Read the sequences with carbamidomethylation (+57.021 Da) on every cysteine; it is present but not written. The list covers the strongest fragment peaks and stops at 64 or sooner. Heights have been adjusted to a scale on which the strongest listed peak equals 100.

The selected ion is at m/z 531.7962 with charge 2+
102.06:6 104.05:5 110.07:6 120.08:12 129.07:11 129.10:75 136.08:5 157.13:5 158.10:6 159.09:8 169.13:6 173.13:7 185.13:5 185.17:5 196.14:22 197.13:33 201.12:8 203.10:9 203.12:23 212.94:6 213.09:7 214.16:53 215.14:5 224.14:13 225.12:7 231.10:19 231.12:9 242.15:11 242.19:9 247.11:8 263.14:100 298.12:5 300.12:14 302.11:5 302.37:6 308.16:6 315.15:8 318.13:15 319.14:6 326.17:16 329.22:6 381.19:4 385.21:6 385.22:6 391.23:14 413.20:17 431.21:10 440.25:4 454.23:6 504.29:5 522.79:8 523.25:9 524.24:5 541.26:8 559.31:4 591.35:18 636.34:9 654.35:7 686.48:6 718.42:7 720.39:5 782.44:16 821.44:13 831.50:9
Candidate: QITESLKPF - 0.99
Modified residues: none | Formula: C49H79N11O15 | Backbone bonds with an ion: 5 of 8
Annotated peaks:
  102.06 imm. E
  120.08 imm. F
  214.16 a2
  224.14 b2-H2O
  225.12 b2-NH3
  242.15 b2
  263.14 y2
  300.12 int TES-H2O
  318.13 int TES
  326.17 b3-NH3
  329.22 int SLK
  391.23 y3
  431.21 int ITES
  440.25 b8-H2O 2+
  454.23 b4-H2O
  522.79 p-H2O 2+
  541.26 b5-H2O
  591.35 y5
  654.35 b6-H2O
  720.39 y6
  782.44 b7-H2O
  821.44 y7

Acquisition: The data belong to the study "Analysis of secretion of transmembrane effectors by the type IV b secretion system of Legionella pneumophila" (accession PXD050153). The sample under study is from Legionella pneumophila. Protein cleavage by trypsin. How were the spectra acquired? On Q Exactive, using HCD.